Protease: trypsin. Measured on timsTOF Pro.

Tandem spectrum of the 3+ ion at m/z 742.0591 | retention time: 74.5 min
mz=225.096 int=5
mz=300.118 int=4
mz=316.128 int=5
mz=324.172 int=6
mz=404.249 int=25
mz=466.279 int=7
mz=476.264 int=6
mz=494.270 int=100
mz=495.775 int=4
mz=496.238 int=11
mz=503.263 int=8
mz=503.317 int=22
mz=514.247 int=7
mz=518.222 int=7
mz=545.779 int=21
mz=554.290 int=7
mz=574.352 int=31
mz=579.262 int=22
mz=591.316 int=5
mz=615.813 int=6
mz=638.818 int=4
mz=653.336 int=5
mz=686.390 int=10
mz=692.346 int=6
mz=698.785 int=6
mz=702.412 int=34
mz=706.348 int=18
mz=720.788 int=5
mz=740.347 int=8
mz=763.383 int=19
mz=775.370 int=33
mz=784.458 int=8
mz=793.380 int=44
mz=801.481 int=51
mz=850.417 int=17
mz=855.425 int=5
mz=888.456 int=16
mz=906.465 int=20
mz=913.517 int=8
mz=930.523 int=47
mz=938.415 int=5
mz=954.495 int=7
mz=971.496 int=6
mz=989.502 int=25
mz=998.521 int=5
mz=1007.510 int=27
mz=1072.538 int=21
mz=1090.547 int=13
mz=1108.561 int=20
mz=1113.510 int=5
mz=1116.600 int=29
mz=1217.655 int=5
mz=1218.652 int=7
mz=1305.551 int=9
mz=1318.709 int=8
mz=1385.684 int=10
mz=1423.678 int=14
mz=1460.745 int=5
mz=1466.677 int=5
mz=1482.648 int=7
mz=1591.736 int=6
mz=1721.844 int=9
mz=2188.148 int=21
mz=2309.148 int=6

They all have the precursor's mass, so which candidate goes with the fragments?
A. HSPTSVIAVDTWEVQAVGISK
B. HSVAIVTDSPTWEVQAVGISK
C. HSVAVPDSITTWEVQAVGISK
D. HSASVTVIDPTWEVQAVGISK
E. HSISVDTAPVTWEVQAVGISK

Which one? C, HSVAVPDSITTWEVQAVGISK. For the b and y ions, the match counts are 13 for A, 14 for B, 18 for C, 13 for D and 14 for E.

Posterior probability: 99%
Identified fragments: {"b(2)": 225.096, "int PDS": 300.118, "int WE": 316.128, "y(4)": 404.249, "b(5)-H2O": 476.264, "b(5)": 494.270, "y(5)": 503.317, "int PDSIT": 514.247, "int TTWE": 518.222, "b(11)-H2O++": 545.779, "y(6)": 574.352, "b(6)": 591.316, "b(12)-H2O++": 638.818, "y(7)": 702.412, "b(7)": 706.348, "b(8)-H2O": 775.370, "y(8)-NH3": 784.458, "b(8)": 793.380, "y(8)": 801.481, "b(9)-H2O": 888.456, "b(9)": 906.465, "y(9)": 930.523, "b(10)-H2O": 989.502, "b(10)": 1007.510, "b(11)-H2O": 1090.547, "b(11)": 1108.561, "y(10)": 1116.600, "y(11)": 1217.655, "y(11) M+1": 1218.652, "b(13)": 1423.678, "b(16)": 1721.844}
Further peaks fit a co-eluting peptide: GM(+15.99)GVVSAFGDTADFSAISEDTK/3 at m/z 741.01, with y(5) 579.262, y(6) 692.346, y(7) 763.383, y(8) 850.417